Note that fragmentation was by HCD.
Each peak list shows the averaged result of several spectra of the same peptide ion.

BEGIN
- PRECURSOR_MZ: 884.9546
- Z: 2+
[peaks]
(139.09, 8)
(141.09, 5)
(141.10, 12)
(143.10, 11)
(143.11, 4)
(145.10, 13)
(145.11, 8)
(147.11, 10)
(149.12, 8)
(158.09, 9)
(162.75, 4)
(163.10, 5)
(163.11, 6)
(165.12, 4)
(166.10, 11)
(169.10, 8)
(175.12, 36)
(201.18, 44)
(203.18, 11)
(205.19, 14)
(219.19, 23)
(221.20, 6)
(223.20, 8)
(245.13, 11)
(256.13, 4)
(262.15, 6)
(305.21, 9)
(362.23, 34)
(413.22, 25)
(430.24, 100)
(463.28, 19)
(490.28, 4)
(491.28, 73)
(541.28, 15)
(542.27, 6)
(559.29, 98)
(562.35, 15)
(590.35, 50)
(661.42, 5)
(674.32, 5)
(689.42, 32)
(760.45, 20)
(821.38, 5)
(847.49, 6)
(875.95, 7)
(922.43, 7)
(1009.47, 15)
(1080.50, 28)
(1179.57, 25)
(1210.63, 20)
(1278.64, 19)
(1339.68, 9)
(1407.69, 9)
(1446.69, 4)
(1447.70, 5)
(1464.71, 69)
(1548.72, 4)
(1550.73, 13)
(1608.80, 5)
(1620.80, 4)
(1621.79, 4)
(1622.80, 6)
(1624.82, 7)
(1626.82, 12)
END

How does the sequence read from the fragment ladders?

With a charge of 2+, the precursor at m/z 884.9546 amounts to 1767.895 Da as a neutral molecule.

For the y series, read from the C-terminus and start from water plus a proton (19.018):
y1 175.12: +156.10 = R
y2 262.15: +87.03 = S
y4 430.24: +168.09 = possibly A + P
y5 559.29: +129.05 = E
y6 674.32: +115.03 = D
y7 821.38: +147.06 = F
y8 922.43: +101.05 = T
y9 1009.47: +87.04 = S
y10 1080.50: +71.03 = A
y11 1179.57: +99.07 = V
y12 1278.64: +99.07 = V
y13 1407.69: +129.05 = E
Interval from the last y ion to the full peptide (MH+): 361.21 = G with the terminal +304.21

Here is the b series, read from the N-terminus and starting from a proton (1.007):
b1 362.23: +361.22 = G with the terminal +304.21
b2 491.28: +129.05 = E
b3 590.35: +99.07 = V
b4 689.42: +99.07 = V
b5 760.45: +71.03 = A
b6 847.49: +87.04 = S
b? 1210.63: +363.14 = an unresolved gap
b? 1339.68: +129.05 = E

What the steps support is (itraq8)-GEVVASTFDE<168.09>SR; they leave the rest open.

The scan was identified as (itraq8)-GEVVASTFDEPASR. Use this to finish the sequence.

PA weighs 168.090, for the gap of 168.09.
Peptide mass: 1767.895 Da (calculated).

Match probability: 99%
Ion assignments: 430.24 [y4]; 559.29 [y5]; 491.28 [b2]; 590.35 [b3]; 175.12 [y1]; 362.23 [b1]; 689.42 [b4]; 1080.50 [y10]; 1179.57 [y11]; 413.22 [y4-NH3]; 1210.63 [b9]; 760.45 [b5]; 463.28 [a2]; 1278.64 [y12]; 562.35 [a3]; 1009.47 [y9]; 541.28 [y5-H2O]; 141.10 [internal PA-CO]; 245.13 [y2-NH3]; 1339.68 [b10]; 158.09 [y1-NH3]; 1407.69 [y13]; 305.21 [cleaved tag]; 169.10 [internal PA]; 875.95 [parent-H2O++]; 922.43 [y8]; 542.27 [y5-H2O isotope]; 262.15 [y2]; 847.49 [b6]; 661.42 [a4]; 821.38 [y7]; 674.32 [y6]; 256.13 [internal PAS]